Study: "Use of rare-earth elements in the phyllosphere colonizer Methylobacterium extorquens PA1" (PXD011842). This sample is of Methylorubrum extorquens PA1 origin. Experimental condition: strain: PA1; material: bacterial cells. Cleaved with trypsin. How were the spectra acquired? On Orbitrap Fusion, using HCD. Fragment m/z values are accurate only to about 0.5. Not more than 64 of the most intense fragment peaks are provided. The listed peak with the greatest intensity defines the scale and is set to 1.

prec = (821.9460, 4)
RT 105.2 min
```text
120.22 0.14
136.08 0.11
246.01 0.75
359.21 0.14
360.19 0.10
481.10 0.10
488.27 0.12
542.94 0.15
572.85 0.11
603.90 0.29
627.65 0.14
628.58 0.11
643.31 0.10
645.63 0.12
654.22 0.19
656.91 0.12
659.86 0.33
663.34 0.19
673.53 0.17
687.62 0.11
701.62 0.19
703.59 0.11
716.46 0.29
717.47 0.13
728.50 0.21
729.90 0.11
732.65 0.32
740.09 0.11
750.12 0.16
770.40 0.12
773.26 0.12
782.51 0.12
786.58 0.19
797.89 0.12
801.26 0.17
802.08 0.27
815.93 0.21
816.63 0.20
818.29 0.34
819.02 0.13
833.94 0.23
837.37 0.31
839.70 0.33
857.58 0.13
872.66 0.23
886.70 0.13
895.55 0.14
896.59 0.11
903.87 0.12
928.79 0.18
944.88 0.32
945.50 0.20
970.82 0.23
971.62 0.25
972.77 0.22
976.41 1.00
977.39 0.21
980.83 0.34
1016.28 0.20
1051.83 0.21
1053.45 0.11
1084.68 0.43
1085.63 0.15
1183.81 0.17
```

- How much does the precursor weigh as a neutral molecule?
  The m/z less the proton mass (1.00728), all multiplied by 4, is 3283.755 Da.

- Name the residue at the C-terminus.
  R, arginine.

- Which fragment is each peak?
  m/z 120.22: F immonium
m/z 246.01: b2
m/z 359.21: b3
m/z 542.94: y10^2
m/z 673.53: y6
m/z 701.62: b20^3
m/z 782.51: b14^2
m/z 786.58: y7
m/z 857.58: y8
m/z 886.70: b16-H2O^2
m/z 895.55: b16^2
m/z 944.88: b17^2
m/z 971.62: y9
m/z 976.41: y20^2 or y28^3
m/z 980.83: b18^2
m/z 1016.28: b19^2
m/z 1051.83: b20^2
m/z 1084.68: y10
m/z 1085.63: y10+i
m/z 1183.81: y11

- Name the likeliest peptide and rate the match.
  MNIPVFHDDQHGTAIIVAAAVLNALELAGKR
Est. probability: 99%

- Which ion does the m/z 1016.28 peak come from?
  m/z 1016.28: b19^2, the first 19 residues (MNIPVFHDDQHGTAIIVAA), charge 2+.

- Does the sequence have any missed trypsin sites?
  Number missed: 1, directly after K30.

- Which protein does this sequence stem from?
  NAD-dependent malic enzyme (dme, A0A1S1P810), residues 158 to 188.

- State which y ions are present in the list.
  y6, y7, y8, y9, y10 and y11.